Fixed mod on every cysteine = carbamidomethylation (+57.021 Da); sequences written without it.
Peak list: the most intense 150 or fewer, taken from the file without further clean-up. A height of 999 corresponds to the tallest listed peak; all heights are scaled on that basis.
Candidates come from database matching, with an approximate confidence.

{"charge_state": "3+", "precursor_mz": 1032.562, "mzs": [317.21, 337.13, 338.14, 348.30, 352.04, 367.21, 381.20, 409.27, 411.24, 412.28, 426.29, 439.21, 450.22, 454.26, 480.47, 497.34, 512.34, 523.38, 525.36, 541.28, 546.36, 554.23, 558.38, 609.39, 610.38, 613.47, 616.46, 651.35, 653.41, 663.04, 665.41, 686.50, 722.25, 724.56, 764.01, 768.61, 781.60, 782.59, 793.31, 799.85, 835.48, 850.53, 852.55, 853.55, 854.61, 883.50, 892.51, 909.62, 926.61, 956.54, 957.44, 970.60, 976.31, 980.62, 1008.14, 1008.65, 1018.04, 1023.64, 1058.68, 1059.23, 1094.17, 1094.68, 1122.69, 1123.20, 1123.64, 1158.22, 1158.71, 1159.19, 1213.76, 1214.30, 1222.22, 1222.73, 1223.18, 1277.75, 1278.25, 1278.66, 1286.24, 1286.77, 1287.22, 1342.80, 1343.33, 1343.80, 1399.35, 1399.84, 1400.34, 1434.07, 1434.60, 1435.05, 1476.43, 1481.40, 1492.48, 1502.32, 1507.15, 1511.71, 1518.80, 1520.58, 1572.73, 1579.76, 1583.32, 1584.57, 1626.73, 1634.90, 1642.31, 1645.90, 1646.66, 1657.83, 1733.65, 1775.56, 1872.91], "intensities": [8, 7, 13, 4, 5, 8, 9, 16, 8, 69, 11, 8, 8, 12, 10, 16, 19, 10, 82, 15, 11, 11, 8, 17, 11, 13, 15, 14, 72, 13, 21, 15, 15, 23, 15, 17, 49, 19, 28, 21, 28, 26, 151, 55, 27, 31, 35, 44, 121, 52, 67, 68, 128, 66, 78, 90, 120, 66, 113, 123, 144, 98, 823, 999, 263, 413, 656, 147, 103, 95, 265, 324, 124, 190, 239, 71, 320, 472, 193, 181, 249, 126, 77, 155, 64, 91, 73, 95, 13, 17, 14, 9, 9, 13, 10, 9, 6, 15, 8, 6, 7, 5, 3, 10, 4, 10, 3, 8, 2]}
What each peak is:
b4	412.28
b5	525.36
b6	653.41
b7	781.60
b7 13C	782.59
b8-17	835.48
b8	852.55
b8 13C	853.55
b9-17	892.51
y8	926.61
y27^3	976.31
b10	980.62
y18^2	1008.14
y9-18	1023.64
y19^2	1058.68
y20^2	1094.17
y21^2	1122.69
y22^2	1158.22
y23^2	1222.22
y24^2	1286.24
y25^2	1342.80
y26^2	1399.35
Best candidate: AVQLLQQAGATEVFTVDVLADPQIRDGIK
Confidence in the match: 90%
Other possibilities: nothing close
Formula: C137H227N37O44 | Monoisotopic mass: 3094.6663 Da | Cleavages seen: 11 of 28 | Source protein: Glutaredoxin (BAE27_07800, A0A1E7YSS8) | Residues: 36-64 | Species: Acidithiobacillus caldus

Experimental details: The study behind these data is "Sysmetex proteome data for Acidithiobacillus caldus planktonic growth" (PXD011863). Organism: Acidithiobacillus caldus. Sample details: material: planktonic cells. Digestion protease: trypsin. Data acquired on LTQ Orbitrap Elite. Fragment m/z values are accurate only to about 0.5.